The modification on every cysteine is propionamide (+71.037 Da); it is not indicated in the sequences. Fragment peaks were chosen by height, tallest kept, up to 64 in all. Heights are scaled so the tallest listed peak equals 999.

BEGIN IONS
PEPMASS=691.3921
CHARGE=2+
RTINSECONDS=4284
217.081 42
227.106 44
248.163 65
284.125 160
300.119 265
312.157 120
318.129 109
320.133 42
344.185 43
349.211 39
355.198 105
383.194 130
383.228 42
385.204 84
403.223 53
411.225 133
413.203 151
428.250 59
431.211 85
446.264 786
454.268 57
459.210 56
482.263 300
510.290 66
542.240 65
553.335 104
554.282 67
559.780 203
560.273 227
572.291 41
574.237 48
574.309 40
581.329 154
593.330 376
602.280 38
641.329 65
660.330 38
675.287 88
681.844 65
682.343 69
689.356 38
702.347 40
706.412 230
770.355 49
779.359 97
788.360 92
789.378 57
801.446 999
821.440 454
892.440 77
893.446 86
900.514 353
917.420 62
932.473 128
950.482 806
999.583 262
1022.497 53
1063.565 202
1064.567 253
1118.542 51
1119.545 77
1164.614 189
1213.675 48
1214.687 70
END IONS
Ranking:
#1 APDVVVPTLDTVR 80%
Marked peaks: {"801.446": "y7", "900.514": "y8", "999.583": "y9", "1213.675": "y11", "284.125": "b3", "383.194": "b4", "482.263": "b5", "581.329": "b6", "344.185": "y6-NH3^2", "355.198": "a4", "454.268": "a5", "553.335": "a6", "312.157": "int. PDV", "411.225": "int. PDVV", "431.211": "int. TLDT", "510.290": "int. PDVVV", "1214.687": "y11 M+1"}

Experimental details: This one is from Homo sapiens. The sample: material: cerebral cortex; clinical group: chronic traumatic encephalopathy; extract: sarkosyl-insoluble fraction. Proteins were subjected to digestion with trypsin. The mass spectrometer used for acquisition was timsTOF Pro.